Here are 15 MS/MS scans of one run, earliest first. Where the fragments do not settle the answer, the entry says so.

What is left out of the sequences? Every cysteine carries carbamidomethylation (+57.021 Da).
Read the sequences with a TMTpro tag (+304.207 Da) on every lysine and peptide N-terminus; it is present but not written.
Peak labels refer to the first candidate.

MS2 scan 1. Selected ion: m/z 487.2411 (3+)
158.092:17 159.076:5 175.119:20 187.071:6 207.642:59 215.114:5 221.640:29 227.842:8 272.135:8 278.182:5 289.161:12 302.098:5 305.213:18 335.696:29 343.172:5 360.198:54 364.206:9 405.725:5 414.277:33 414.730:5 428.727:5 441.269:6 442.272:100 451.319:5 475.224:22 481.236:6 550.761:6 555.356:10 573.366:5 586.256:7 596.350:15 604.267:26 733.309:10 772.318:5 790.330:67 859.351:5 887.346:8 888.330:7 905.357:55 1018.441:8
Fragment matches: 175.119 (y1+ +R) | 905.357 (y8+) | 1018.441 (y9+ +L) | 442.272 (b1+ +H) | 221.640 (b1++) | 555.356 (b2+ +L) | 278.182 (b2++) | 158.092 (y1-NH3+) | 215.114 (y2-NH3+) | 887.346 (y8-H2O+) | 888.330 (y8-NH3+) | 414.277 (a1+) | 481.236 (precursor-H2O+++) | 305.213 (whole tag)
Sequence: HLHT[+79.9663]PGSNGR
Confidence: low, 55%
Runners-up: HLHTPGS[+79.9663]NGR (very low, 25%)
The doubt is over which residue is modified.

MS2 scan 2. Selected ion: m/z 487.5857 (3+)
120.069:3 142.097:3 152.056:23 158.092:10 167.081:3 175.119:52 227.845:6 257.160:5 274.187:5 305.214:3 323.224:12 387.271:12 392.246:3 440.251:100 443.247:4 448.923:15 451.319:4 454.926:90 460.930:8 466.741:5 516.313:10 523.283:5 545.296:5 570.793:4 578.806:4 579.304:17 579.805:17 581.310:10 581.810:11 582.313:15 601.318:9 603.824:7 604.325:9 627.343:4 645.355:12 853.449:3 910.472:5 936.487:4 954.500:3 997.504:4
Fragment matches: 175.119 (y1+ +R) | 274.187 (y2+ +V) | 387.271 (y3+ +L) | 516.313 (y4+ +E) | 645.355 (y5+ +E) | 392.246 (b1+ +S) | 158.092 (y1-NH3+) | 257.160 (y2-NH3+) | 627.343 (y5-H2O+) | 545.296 (b7-H3PO4++) | 454.926 (precursor-H3PO4+++) | 305.214 (whole tag)
Sequence: STS[+79.9663]REELVR
Confidence: low, 50%
Runners-up: ST[+79.9663]SREELVR (low, 40%); S[+79.9663]TSREELVR (very low, 5%)
The doubt is over which residue is modified.

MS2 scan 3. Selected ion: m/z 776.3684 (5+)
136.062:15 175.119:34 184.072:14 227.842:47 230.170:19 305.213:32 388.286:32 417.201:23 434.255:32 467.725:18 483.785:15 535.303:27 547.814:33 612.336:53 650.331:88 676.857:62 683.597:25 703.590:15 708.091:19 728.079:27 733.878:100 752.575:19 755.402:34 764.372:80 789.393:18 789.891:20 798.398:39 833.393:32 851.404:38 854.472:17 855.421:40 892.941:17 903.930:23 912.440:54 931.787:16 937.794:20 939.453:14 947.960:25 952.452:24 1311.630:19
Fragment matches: 175.119 (y1+ +R) | 483.785 (y6++) | 547.814 (y7++ +Q) | 612.336 (y8++ +E) | 676.857 (y9++ +E) | 733.878 (y10++ +N) | 798.398 (y11++ +E) | 855.421 (y12++ +N) | 912.440 (y13++ +N) | 947.960 (y14++ +A) | 434.255 (b1+ +E) | 535.303 (b2+ +T) | 650.331 (b3+ +D) | 764.372 (b4+ +N) | 851.404 (b5+ +S) | 952.452 (b6+ +T) | 789.393 (y11-H2O++) | 789.891 (y11-NH3++) | 903.930 (y13-NH3++) | 939.453 (y14-NH3++) | 833.393 (b5-H2O+) | 892.941 (b11-H3PO4++) | 305.213 (whole tag)
Sequence: ETDNSTS[+79.9663]SDKETANNENEEQNSGTKR
Confidence: low, 50%
Runners-up: ETDNSTSS[+79.9663]DKETANNENEEQNSGTKR (low, 45%)
The doubt is over which residue is modified.

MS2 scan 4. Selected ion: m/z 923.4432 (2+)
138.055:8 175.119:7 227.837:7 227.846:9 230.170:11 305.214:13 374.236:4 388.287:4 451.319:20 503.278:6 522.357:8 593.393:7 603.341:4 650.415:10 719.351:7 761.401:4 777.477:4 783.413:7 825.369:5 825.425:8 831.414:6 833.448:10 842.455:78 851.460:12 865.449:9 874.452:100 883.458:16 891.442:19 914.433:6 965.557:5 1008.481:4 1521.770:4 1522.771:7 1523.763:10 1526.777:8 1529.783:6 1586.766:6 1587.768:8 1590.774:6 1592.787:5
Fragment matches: 451.319 (y1+ +K) | 522.357 (y2+ +A) | 593.393 (y3+ +A) | 777.477 (y5-CH4SO+) | 965.557 (y7-CH4SO+) | 503.278 (b2-H3PO4+) | 719.351 (b4-H3PO4+) | 1008.481 (b7-H3PO4+) | 874.452 (precursor-H3PO4++) | 891.442 (precursor-CH4SO++) | 914.433 (precursor-H2O++) | 305.214 (whole tag)
Sequence: S[+79.9663]ESETSTM[+15.9949]AAK
Confidence: fairly high, 90%
Runners-up: SES[+79.9663]ETSTM[+15.9949]AAK (very low, 5%)
The doubt is over which residue is modified.

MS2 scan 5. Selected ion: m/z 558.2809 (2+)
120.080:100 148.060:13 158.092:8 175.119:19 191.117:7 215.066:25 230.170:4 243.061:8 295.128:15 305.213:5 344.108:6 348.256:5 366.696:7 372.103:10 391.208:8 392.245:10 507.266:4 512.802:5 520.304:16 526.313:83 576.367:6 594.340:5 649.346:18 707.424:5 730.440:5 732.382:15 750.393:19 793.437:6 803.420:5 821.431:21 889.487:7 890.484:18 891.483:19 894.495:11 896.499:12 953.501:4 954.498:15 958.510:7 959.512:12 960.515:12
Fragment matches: 148.060 (y1+ +E) | 295.128 (y2+ +F) | 392.245 (b1+ +S) | 520.304 (b2+ +Q) | 649.346 (b3+ +E) | 750.393 (b4+ +T) | 821.431 (b5+ +A) | 732.382 (b4-H2O+) | 803.420 (b5-H2O+) | 793.437 (a5+) | 120.080 (imm(F)) | 305.213 (whole tag)
Sequence: SQETAFE
Confidence: high, 99%

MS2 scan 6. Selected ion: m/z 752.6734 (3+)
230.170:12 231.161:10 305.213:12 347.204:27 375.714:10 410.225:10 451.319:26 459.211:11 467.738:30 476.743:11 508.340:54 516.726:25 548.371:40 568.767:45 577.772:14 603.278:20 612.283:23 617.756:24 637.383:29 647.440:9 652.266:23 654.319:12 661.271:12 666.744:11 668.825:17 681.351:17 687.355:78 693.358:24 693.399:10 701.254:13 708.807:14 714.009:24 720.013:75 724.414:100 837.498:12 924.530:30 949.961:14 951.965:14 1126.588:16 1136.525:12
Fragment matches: 451.319 (y1+ +K) | 508.340 (y2+ +G) | 637.383 (y3+ +E) | 724.414 (y4+ +S) | 837.498 (y5+ +I) | 924.530 (y6+ +S) | 1126.588 (y8+ +SD) | 231.161 (b1++ +R) | 666.744 (b8++) | 693.399 (b3-H3PO4+) | 347.204 (b3-H3PO4++) | 375.714 (b4-H3PO4++) | 459.211 (b5-H3PO4++) | 516.726 (b6-H3PO4++) | 617.756 (b8-H3PO4++) | 661.271 (b9-H3PO4++) | 701.254 (b9-H2O++) | 720.013 (precursor-H3PO4+++) | 305.213 (whole tag)
Sequence: RYS[+79.9663]GS[+79.9663]DSDSISEGK
Confidence: high, 98%

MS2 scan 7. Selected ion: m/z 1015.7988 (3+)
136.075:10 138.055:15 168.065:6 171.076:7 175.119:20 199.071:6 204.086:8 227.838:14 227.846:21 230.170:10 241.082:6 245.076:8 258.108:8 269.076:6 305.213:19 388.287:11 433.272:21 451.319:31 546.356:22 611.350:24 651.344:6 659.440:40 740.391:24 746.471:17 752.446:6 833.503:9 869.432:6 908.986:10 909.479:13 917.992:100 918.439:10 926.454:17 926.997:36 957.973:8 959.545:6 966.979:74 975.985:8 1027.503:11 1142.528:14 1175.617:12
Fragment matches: 451.319 (y1+ +K) | 611.350 (y2+ +C) | 740.391 (y3+ +E) | 869.432 (y4+ +E) | 926.454 (y5+ +G) | 1027.503 (y6+ +T) | 1142.528 (y7+ +D) | 433.272 (b1+ +Q) | 546.356 (b2+ +L) | 659.440 (b3+ +I) | 746.471 (b4+ +S) | 833.503 (b5+ +S) | 959.545 (b7-H3PO4+) | 1175.617 (b9-H3PO4+) | 305.213 (whole tag)
Sequence: QLISSGS[+79.9663]SENTSAEQDTGEECK
Confidence: low, 60%
Runners-up: QLISSGSS[+79.9663]ENTSAEQDTGEECK (very low, 20%); QLISSGSSENTS[+79.9663]AEQDTGEECK (very low, 5%); QLISS[+79.9663]GSSENTSAEQDTGEECK (very low, 5%)
The doubt is over which residue is modified.

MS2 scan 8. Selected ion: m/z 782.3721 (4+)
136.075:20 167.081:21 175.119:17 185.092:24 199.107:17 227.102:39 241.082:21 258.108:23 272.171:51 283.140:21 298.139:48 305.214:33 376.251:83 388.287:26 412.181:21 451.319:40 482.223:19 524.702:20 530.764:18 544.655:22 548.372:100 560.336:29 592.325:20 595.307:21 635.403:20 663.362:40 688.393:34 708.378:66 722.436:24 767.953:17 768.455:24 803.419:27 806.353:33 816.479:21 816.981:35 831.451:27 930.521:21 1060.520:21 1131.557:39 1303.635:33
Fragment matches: 175.119 (y1+ +R) | 272.171 (y2+ +P) | 806.353 (y8+) | 376.251 (b1+ +A) | 560.336 (b3+ +PS) | 688.393 (b4+ +Q) | 803.419 (b5+ +D) | 1060.520 (b7+ +QE) | 1131.557 (b8+ +A) | 708.378 (y8-H3PO4+) | 1303.635 (y14-H3PO4+) | 283.140 (PGQ internal) | 298.139 (EAP internal) | 412.181 (PGQE internal) | 482.223 (PSPEA internal) | 595.307 (PSPEAL internal) | 305.214 (whole tag)
Sequence: APSQDQEAPSPEALPSPGQEPAAGAS[+79.9663]PR
Confidence: fairly high, 90%

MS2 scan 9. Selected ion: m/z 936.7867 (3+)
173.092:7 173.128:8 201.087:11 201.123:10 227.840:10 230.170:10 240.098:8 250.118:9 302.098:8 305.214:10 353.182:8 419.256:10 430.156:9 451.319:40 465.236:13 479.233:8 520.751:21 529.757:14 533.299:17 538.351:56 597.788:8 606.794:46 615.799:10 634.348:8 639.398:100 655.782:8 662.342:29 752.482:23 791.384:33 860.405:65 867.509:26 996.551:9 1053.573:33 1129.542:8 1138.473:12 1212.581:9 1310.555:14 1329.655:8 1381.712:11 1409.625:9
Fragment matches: 451.319 (y1+ +K) | 538.351 (y2+ +S) | 639.398 (y3+ +T) | 752.482 (y4+ +I) | 867.509 (y5+ +D) | 996.551 (y6+ +E) | 1053.573 (y7+ +G) | 1381.712 (y10+ +AEQ) | 419.256 (b1+ +N) | 533.299 (b2+ +N) | 662.342 (b3+ +E) | 791.384 (b4+ +E) | 860.405 (b5-H3PO4+) | 1138.473 (b7-H2O+) | 1129.542 (b8-H3PO4+) | 1310.555 (b9-H2O+) | 1329.655 (b10-H3PO4+) | 1409.625 (b10-H2O+) | 634.348 (a3+) | 173.092 (TA internal) | 173.128 (TV-CO internal) | 201.087 (AE internal) | 201.123 (TV internal) | 302.098 (GED internal) | 430.156 (QGED internal) | 305.214 (whole tag)
Sequence: NNEES[+79.9663]PTATVAEQGEDITSK
Confidence: high, 99%

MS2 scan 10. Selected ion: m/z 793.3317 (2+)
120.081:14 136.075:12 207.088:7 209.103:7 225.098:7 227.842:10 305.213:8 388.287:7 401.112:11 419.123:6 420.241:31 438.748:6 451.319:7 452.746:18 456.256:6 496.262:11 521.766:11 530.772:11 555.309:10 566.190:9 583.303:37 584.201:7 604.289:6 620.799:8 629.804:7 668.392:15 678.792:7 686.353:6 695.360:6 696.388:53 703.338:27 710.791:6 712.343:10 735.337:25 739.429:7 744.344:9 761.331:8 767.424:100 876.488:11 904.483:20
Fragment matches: 420.241 (b1+ +D) | 583.303 (b2+ +Y) | 696.388 (b3+ +L) | 767.424 (b4+ +A) | 904.483 (b5+ +H) | 452.746 (b5++) | 496.262 (b6++ +S) | 710.791 (b9++ +S[+79.9663]M[+15.9949]D) | 584.201 (y5-H3PO4+) | 530.772 (b7-H3PO4++) | 604.289 (b8-H3PO4++) | 555.309 (a2+) | 668.392 (a3+) | 739.429 (a4+) | 876.488 (a5+) | 744.344 (precursor-H3PO4++) | 761.331 (precursor-CH4SO++) | 207.088 (HS-H2O internal) | 209.103 (AH internal) | 225.098 (HS internal) | 120.081 (imm(F)) | 136.075 (imm(Y)) | 305.213 (whole tag)
Sequence: DYLAHSS[+79.9663]M[+15.9949]DF
Confidence: fairly high, 85%
Runners-up: DYLAHS[+79.9663]SM[+15.9949]DF (very low, 10%)
The doubt is over which residue is modified.

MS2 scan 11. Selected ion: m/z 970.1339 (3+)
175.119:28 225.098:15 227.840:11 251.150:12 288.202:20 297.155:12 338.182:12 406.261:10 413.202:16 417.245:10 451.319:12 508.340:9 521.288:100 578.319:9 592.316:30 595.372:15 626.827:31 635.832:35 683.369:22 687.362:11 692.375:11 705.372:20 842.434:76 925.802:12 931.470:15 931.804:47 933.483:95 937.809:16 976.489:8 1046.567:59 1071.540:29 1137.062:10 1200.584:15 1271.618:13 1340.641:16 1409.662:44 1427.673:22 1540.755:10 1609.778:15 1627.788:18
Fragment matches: 175.119 (y1+ +R) | 288.202 (y2+ +L) | 417.245 (y3+ +E) | 842.434 (y7+) | 1071.540 (y9+ +TQ) | 1200.584 (y10+ +E) | 1271.618 (y11+ +A) | 406.261 (b1+ +T) | 521.288 (b2+ +D) | 705.372 (b4+ +PS) | 933.483 (b6+ +LD) | 1046.567 (b7+ +L) | 592.316 (b8++ +H) | 635.832 (b9++ +S) | 692.375 (b10++ +L) | 1340.641 (y12-H3PO4+) | 1427.673 (y13-H3PO4+) | 1540.755 (y14-H3PO4+) | 1627.788 (y15-H3PO4+) | 687.362 (b4-H2O+) | 626.827 (b9-H2O++) | 683.369 (b10-H2O++) | 225.098 (HS internal) | 251.150 (LH internal) | 297.155 (QPA internal) | 338.182 (LHS internal) | 413.202 (DPSL internal)
Sequence: TDPSLDLHSLSS[+79.9663]AETQPAQEELR
Confidence: fairly high, 95%

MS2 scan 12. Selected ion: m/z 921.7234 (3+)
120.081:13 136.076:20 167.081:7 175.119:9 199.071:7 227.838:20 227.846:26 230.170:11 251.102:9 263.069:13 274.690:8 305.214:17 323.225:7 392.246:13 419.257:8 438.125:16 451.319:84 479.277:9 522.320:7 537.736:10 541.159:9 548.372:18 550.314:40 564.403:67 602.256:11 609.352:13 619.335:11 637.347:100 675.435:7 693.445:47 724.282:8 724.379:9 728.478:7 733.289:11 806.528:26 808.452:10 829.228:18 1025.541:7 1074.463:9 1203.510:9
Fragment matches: 451.319 (y1+ +K) | 564.403 (y2+ +L) | 693.445 (y3+ +E) | 806.528 (y4+ +L) | 392.246 (b1+ +S) | 479.277 (b2+ +S) | 550.314 (b3+ +A) | 637.347 (b4+ +S) | 724.379 (b5+ +S) | 675.435 (y3-H2O+) | 619.335 (b4-H2O+) | 522.320 (a3+) | 609.352 (a4+) | 263.069 (M[+15.9949]D internal) | 541.159 (M[+15.9949]DYD internal) | 136.076 (imm(Y)) | 305.214 (whole tag)
Sequence: SSASSS[+79.9663]DS[+79.9663]DEM[+15.9949]DYDLELK
Confidence: low, 60%
Runners-up: SSASSS[+79.9663]DSDEM[+15.9949]DY[+79.9663]DLELK (very low, 20%); SSASSSDS[+79.9663]DEM[+15.9949]DY[+79.9663]DLELK (very low, 10%)
The doubt is over which residue is modified.

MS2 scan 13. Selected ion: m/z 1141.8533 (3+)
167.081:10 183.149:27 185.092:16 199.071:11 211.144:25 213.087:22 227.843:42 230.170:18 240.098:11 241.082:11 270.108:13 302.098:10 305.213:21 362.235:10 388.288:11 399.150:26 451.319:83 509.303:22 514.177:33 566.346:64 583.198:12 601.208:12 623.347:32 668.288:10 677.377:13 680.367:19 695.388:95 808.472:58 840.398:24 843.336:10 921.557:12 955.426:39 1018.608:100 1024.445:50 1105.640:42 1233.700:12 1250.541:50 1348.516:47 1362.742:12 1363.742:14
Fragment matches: 451.319 (y1+ +K) | 566.346 (y2+ +D) | 695.388 (y3+ +E) | 808.472 (y4+ +L) | 921.557 (y5+ +L) | 1018.608 (y6+ +P) | 1105.640 (y7+ +S) | 1233.700 (y8+ +Q) | 1362.742 (y9+ +E) | 362.235 (b1+ +G) | 509.303 (b2+ +F) | 623.347 (b3+ +N) | 680.367 (b4+ +G) | 840.398 (b5+ +C) | 955.426 (b6+ +D) | 1348.516 (b9+ +S[+79.9663]PE) | 677.377 (y3-H2O+) | 1024.445 (b7-H3PO4+) | 1250.541 (b9-H3PO4+) | 167.081 (SP-H2O internal) | 183.149 (PL-CO internal) | 185.092 (SP internal) | 211.144 (PL internal) | 213.087 (PD internal) | 270.108 (PDG internal) | 302.098 (DGE internal) | 399.150 (EPDG internal) | 514.177 (PDGED internal) | 601.208 (PDGEDS internal) | 305.213 (whole tag) | 1363.742 (y9+ isotope)
Sequence: GFNGCDS[+79.9663]PEPDGEDSLEQSPLLEDK
Confidence: high, 99%

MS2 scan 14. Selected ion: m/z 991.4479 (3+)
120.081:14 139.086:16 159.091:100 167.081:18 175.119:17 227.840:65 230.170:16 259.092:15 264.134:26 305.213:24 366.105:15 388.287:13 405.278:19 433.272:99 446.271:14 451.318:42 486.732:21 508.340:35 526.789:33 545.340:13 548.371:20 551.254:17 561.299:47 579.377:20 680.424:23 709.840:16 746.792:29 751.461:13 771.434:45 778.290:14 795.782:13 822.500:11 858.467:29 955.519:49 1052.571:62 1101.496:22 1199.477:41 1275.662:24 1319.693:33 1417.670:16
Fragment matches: 175.119 (y1+ +R) | 446.271 (y4+ +GTI) | 545.340 (y5+ +V) | 771.434 (y7+ +PE) | 858.467 (y8+ +S) | 955.519 (y9+ +P) | 1052.571 (y10+ +P) | 526.789 (y10++) | 1417.670 (y13+ +PTS[+79.9663]) | 433.272 (b1+ +Q) | 1199.477 (b7+) | 561.299 (y11-H3PO4++) | 1319.693 (y13-H3PO4+) | 1101.496 (b7-H3PO4+) | 405.278 (a1+) | 259.092 (EE internal) | 366.105 (PTS[+79.9663] internal) | 159.091 (imm(W)) | 305.213 (whole tag)
Sequence: QPS[+79.9663]EEDEWAVPTS[+79.9663]PPSPEVGTIR
Confidence: fairly high, 95%
Runners-up: QPS[+79.9663]EEDEWAVPT[+79.9663]SPPSPEVGTIR (very low, 5%)
The doubt is over which residue is modified.

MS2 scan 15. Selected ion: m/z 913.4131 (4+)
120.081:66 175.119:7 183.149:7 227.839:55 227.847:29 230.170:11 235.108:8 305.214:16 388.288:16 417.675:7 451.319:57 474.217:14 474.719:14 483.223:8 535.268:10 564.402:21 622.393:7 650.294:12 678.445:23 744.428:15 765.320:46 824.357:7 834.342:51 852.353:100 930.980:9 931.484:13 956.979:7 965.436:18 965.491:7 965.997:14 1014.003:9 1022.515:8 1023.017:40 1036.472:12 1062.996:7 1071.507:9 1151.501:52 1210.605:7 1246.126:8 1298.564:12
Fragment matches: 451.319 (y1+ +K) | 564.402 (y2+ +L) | 678.445 (y3+ +N) | 535.268 (b2+ +DD) | 650.294 (b3+ +D) | 765.320 (b4+ +D) | 852.353 (b5+ +S) | 965.436 (b6+ +I) | 1036.472 (b7+ +A) | 1151.501 (b8+ +D) | 1298.564 (b9+ +F) | 622.393 (y8-H3PO4++) | 744.428 (y10-H3PO4++) | 930.980 (y13-H3PO4++) | 1071.507 (y15-H3PO4++) | 834.342 (b5-H2O+) | 824.357 (a5+) | 120.081 (imm(F)) | 305.214 (whole tag) | 931.484 (y13-H3PO4++ isotope)
Sequence: DDDDSIADFLNS[+79.9663]DEEEDRVS[+79.9663]LQNLK
Confidence: high, 99%

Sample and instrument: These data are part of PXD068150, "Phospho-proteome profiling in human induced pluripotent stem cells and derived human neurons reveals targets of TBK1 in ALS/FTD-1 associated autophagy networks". The sample was taken from Homo sapiens. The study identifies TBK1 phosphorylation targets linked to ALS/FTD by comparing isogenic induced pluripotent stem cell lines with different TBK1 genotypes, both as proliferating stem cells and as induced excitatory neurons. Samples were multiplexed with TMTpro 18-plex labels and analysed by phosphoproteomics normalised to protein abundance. Conditions of this sample: method: TMTpro 18-plex, Orbitrap HCD MS2. Enzyme: trypsin. Note that fragmentation was by HCD.